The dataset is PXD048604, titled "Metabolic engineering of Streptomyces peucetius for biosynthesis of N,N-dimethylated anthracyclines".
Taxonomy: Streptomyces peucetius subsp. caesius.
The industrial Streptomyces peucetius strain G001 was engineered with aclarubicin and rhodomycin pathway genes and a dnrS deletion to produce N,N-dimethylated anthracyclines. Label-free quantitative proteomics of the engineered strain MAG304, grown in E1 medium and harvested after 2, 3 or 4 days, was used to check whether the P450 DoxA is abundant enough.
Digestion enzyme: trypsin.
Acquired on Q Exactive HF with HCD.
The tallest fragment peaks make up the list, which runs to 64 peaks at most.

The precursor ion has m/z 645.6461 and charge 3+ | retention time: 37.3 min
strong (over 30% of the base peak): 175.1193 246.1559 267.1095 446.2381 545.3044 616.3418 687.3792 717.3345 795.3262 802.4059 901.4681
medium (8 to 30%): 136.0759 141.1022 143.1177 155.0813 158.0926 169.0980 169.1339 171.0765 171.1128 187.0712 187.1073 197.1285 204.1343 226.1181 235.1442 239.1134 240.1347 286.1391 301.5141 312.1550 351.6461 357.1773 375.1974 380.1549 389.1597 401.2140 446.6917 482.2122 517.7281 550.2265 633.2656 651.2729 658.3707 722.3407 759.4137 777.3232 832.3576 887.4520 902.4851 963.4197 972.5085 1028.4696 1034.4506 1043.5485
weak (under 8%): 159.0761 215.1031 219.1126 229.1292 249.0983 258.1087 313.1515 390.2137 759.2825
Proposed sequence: HEPDATSGPAAVDAAVAEAR
Chance of being right: 0.99
Molecular formula: C80H127N25O31; Error: +1.8 ppm; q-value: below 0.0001; Measured neutral mass: 1933.916 Da
Peak identities: [(141.1022, "int PA-CO"), (143.1177, "int AV-CO"), (155.0813, "int GP"), (158.0926, "y1-NH3"), (159.0761, "int DA-CO"), (169.0980, "int PA"), (171.1128, "int AV"), (175.1193, "y1"), (187.0712, "int DA"), (187.1073, "int VD-CO"), (215.1031, "int VD"), (226.1181, "int GPA"), (229.1292, "y2-NH3"), (239.1134, "a2"), (240.1347, "int PAA"), (246.1559, "y2"), (249.0983, "b2-H2O"), (258.1087, "int DAA"), (267.1095, "b2"), (286.1391, "int AVD"), (313.1515, "int SGPA"), (357.1773, "int AAVD"), (375.1974, "y3"), (389.1597, "b8-H2O(2+)"), (446.2381, "y4"), (446.6917, "b9(2+)"), (482.2122, "b10(2+)"), (517.7281, "b11(2+)"), (545.3044, "y5"), (550.2265, "b5"), (616.3418, "y6"), (633.2656, "b6-H2O"), (651.2729, "b6"), (687.3792, "y7"), (777.3232, "b8-H2O"), (795.3262, "b8"), (802.4059, "y8"), (901.4681, "y9"), (963.4197, "b10"), (972.5085, "y10"), (1034.4506, "b11"), (1043.5485, "y11")]